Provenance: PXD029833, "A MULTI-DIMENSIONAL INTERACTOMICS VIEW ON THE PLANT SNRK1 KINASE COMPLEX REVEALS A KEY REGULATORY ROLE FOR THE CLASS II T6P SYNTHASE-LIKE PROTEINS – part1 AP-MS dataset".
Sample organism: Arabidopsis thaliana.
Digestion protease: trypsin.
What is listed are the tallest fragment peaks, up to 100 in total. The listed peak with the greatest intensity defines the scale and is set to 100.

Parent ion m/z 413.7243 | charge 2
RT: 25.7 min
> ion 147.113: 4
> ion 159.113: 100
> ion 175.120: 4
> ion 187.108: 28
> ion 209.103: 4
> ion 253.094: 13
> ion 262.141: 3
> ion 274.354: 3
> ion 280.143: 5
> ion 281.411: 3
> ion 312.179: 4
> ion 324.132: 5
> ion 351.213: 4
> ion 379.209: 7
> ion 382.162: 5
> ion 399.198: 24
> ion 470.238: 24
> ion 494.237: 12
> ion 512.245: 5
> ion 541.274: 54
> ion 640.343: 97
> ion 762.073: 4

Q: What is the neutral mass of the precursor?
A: The calculation (m/z − 1.00728) × 2 returns 825.434 Da.

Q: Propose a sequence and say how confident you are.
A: SVVAAHDK
Match probability: 99%

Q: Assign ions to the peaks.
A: y1 147.113, a2 159.113, b2 187.108, internal AH 209.103, internal HD 253.094, y2 262.141, internal AAH 280.143, internal AHD 324.132, internal VAAH 379.209, y3 399.198, y4 470.238, y5 541.274, y6 640.343

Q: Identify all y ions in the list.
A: y1, y2, y3, y4, y5 and y6.

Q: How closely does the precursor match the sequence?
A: With a calculated m/z of 413.7245, the error comes to -0.5 ppm.